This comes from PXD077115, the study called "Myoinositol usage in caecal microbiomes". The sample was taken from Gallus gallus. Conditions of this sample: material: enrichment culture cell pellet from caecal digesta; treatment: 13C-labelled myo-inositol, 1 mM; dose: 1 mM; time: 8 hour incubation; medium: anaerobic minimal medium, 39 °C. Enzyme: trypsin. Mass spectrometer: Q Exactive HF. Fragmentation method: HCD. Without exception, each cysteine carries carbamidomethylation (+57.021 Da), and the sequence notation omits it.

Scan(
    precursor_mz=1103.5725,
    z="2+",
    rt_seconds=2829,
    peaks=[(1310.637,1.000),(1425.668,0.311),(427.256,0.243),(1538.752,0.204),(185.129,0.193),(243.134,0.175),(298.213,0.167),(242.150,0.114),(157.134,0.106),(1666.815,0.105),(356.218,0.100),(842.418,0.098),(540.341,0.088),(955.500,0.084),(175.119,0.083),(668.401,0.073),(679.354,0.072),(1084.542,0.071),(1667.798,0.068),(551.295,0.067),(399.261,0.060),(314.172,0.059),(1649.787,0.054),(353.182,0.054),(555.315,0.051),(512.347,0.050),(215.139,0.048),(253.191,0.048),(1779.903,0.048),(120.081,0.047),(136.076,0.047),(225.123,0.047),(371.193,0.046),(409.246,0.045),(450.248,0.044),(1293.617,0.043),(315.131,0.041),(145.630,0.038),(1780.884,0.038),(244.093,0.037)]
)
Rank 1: ALLELQLDPEELYQTFQR - firm, 99%
Modified residues: none; Elemental formula: C100H156N24O32; Precursor error: -0.6 ppm; Matched intensity: 91%
Identified fragments: 175.119 y1, 450.248 y3, 551.295 y4, 679.354 y5, 842.418 y6, 955.500 y7, 1084.542 y8, 1310.637 y10, 1425.668 y11, 1538.752 y12, 1666.815 y13, 1779.903 y14, 185.129 b2, 298.213 b3, 427.256 b4, 540.341 b5, 668.401 b6, 1293.617 y10-NH3, 1649.787 y13-NH3, 409.246 b4-H2O, 157.134 a2, 399.261 a4, 512.347 a5, 215.139 int LE-CO, 225.123 int LE-H2O, 242.150 int LQ, 243.134 int LE, 353.182 int ELQ-H2O, 356.218 int LLE, 371.193 int ELQ, 120.081 Imm-F, 136.076 Imm-Y